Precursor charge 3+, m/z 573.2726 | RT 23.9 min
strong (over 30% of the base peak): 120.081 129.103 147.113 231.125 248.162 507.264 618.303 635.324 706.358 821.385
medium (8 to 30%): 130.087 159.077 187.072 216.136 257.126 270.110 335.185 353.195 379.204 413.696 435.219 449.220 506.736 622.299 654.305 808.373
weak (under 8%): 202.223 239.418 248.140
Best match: SKHPGDFGADAQGAMTK, 99%
Calculated monoisotopic mass: 1716.7890 Da
Mass error: +4.1 ppm
Intensity explained: 88%
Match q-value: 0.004
From protein: Myoglobin (MB, P68082)
Location: 118-134
Order not fixed by the main ion series: S1-K2, P4-G5, F7-G8, Q12-A14
Assignments: 147.11 [y1], 248.16 [y2], 379.20 [y3], 635.32 [y6], 706.36 [y7], 821.39 [y8], 216.14 [b2], 353.20 [b3], 507.26 [b5], 622.30 [b6], 413.70 [b8++], 449.22 [b9++], 506.74 [b10++], 129.10 [y1-H2O], 130.09 [y1-NH3], 618.30 [y6-NH3], 335.19 [b3-H2O], 808.37 [b8-H2O], 159.08 [int(AD-CO)], 187.07 [int(AD)], 257.13 [int(AQG)], 270.11 [int(PGD)], 120.08 [imm F]

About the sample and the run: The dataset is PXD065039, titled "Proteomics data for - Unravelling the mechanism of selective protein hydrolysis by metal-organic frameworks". Source species: Bos taurus. Sample conditions: material: purified myoglobin; treatment: UiO-66 hydrolysis. Digestion of the proteins employed trypsin. MS used: Q Exactive HF.